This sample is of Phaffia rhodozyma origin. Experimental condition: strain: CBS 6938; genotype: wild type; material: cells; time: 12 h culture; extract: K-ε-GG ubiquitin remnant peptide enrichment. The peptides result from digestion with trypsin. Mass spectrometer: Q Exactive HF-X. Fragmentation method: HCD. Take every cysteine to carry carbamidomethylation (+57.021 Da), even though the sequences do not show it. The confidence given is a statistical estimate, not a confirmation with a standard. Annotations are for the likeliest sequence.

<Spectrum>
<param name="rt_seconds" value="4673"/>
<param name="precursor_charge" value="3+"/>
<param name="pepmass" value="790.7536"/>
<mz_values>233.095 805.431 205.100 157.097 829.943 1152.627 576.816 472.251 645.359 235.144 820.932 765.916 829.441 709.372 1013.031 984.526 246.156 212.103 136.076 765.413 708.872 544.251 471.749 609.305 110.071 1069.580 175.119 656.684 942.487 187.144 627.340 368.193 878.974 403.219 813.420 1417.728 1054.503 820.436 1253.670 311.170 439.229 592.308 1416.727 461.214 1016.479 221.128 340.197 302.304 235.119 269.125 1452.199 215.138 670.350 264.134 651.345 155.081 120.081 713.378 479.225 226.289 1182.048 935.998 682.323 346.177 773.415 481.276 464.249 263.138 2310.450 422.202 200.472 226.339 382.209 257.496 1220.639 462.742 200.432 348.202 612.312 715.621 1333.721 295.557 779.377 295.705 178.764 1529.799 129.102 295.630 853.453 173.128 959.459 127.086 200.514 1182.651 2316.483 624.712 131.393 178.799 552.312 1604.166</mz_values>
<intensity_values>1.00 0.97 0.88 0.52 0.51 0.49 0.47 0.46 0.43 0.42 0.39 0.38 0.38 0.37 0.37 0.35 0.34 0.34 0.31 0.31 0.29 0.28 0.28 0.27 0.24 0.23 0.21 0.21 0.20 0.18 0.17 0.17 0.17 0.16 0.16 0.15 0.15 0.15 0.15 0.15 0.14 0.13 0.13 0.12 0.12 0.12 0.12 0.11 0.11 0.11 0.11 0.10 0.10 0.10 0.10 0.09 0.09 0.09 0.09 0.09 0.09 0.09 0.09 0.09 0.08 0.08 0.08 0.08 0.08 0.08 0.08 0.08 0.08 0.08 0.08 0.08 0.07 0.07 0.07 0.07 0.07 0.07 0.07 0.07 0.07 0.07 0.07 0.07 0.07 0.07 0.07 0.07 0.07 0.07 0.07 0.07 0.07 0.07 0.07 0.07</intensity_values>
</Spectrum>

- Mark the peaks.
  y1 (175.119), y2 (246.156), y4 (472.251), y5 (609.305), y7 (805.431), y7²⁺ (403.219), y8 (942.487), y8²⁺ (471.749), y10 (1152.627), y10²⁺ (576.816), y11 (1253.670), y11²⁺ (627.340), y12 (1416.727), y12²⁺ (708.872), y13²⁺ (765.413), y14²⁺ (829.441), y15²⁺ (878.974), y16²⁺ (935.998), y17²⁺ (984.526), y18²⁺ (1013.031), y19²⁺ (1069.580), b2 (233.095), b3 (346.177), y8-H2O²⁺ (462.742), y14-H2O²⁺ (820.436), y14-NH3²⁺ (820.932), a2 (205.100), int(GP-CO) (127.086), int(GP) (155.081), int(PN) (212.103), int(HP) (235.119), int(GPN) (269.125), int(PNV) (311.170), int(PIH) (348.202), int(GPNV) (368.193), int(LGPN) (382.209), int(PNVQ) (439.229), int(PNVQI) (552.312), H immonium (110.071), Y immonium (136.076), y12²⁺ 13C (709.372), y13²⁺ 13C (765.916), y14²⁺ 13C (829.943), y12 13C (1417.728)

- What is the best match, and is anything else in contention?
  TMLGPNVQIYTPIHPVHPEAR [almost certain]

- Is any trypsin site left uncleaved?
  Missed cleavages: none.